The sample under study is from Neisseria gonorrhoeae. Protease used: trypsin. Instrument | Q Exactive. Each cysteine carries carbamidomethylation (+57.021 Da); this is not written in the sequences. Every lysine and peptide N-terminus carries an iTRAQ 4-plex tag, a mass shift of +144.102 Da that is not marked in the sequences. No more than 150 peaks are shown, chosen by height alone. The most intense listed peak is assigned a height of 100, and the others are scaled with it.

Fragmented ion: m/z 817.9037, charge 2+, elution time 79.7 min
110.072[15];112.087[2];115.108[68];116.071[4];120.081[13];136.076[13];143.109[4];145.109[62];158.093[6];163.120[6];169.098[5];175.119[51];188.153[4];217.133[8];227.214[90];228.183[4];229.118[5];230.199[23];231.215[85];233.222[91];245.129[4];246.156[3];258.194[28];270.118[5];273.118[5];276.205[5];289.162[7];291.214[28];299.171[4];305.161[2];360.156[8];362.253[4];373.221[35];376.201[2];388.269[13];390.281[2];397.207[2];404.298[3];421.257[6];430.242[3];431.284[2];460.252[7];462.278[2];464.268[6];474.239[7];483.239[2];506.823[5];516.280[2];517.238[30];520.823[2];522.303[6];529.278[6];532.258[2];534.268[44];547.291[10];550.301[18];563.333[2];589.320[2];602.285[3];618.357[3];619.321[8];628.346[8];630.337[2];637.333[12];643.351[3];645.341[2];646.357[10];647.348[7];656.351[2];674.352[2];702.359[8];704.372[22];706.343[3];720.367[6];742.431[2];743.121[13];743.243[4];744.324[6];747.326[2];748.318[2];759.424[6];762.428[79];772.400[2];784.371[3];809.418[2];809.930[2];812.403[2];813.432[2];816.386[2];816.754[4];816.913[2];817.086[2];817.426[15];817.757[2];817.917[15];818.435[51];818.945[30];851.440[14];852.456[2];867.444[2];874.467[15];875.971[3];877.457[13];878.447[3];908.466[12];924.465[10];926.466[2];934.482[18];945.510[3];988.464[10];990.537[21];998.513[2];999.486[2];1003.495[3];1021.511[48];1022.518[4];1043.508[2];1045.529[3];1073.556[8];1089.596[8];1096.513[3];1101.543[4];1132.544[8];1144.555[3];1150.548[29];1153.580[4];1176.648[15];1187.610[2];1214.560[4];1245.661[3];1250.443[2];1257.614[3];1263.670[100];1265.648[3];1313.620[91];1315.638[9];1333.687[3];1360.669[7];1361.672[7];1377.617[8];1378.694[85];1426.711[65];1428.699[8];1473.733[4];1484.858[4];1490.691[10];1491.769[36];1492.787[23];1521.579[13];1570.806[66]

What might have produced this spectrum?
IYESM(ox)FGIPFDR, probability 99%

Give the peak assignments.
m/z 112.087: Imm-R-NH3
m/z 115.108: reporter ion
m/z 120.081: Imm-F
m/z 136.076: Imm-Y
m/z 145.109: whole tag
m/z 158.093: y1-NH3
m/z 175.119: y1
m/z 230.199: a1
m/z 258.194: b1
m/z 273.118: y2-NH3
m/z 421.257: b2
m/z 517.238: y4-NH3
m/z 522.303: a3
m/z 534.268: y4
m/z 550.301: b3
m/z 619.321: b4-H2O
m/z 637.333: b4
m/z 647.348: y5
m/z 704.372: y6
m/z 720.367: b5-CH4SO
m/z 784.371: b5
m/z 851.440: y7
m/z 867.444: b6-CH4SO
m/z 924.465: b7-CH4SO
m/z 934.482: y8-CH4SO
m/z 988.464: b7
m/z 1021.511: y9-CH4SO
m/z 1022.518: y9-CH4SO iso1
m/z 1101.543: b8
m/z 1150.548: y10-CH4SO
m/z 1214.560: y10
m/z 1313.620: y11-CH4SO
m/z 1377.617: y11
Further peaks fit a co-eluting peptide: IDSSVIDAQVAAFR, 2+, precursor 818.44. Ions: b2 373.221, b3 460.252, y5 563.333, b5 646.357, y7 762.428, b7 874.467, y8 877.457, y9 990.537, b9 1073.556, y12 1263.670, y13 1378.694